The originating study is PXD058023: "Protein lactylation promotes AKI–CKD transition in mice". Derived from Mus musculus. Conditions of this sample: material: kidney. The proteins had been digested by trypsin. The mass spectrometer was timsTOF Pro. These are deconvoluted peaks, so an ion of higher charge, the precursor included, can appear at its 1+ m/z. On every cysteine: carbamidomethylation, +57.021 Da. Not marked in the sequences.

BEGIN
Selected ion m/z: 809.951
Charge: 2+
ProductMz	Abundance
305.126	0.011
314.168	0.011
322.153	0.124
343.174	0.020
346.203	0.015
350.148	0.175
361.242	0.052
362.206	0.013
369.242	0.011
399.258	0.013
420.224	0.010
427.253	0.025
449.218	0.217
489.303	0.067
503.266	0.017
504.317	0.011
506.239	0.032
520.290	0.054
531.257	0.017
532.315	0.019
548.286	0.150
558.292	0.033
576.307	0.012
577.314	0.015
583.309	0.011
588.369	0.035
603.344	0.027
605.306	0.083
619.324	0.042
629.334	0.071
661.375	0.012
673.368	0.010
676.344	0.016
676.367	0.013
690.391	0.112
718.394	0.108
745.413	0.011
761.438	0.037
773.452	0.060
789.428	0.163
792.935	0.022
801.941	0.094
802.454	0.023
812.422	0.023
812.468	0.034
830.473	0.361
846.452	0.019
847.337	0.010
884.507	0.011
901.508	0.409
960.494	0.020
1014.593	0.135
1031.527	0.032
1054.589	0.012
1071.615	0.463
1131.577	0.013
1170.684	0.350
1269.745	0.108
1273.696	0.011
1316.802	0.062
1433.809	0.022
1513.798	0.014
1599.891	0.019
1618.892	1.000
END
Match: WYVVGLAGNAVQK(hib)K
Certainty: 90%
Chemical formula: C76H119N19O20; Calculated monoisotopic mass: 1617.8879 Da; Residues the ladder does not order: W1-Y2, K13-K14
Assigned peaks: 322.153 (a2), 350.148 (b2), 361.242 (y2), 362.206 (internal YVV), 449.218 (b3), 489.303 (y3), 520.290 (a4), 548.286 (b4), 577.314 (a5), 588.369 (y4), 605.306 (b5), 718.394 (b6), 761.438 (a7), 773.452 (y6), 789.428 (b7), 830.473 (y7), 846.452 (b8), 901.508 (y8), 960.494 (b9), 1014.593 (y9), 1031.527 (b10), 1054.589 (y10-NH3), 1071.615 (y10), 1170.684 (y11), 1269.745 (y12), 1618.892 (p)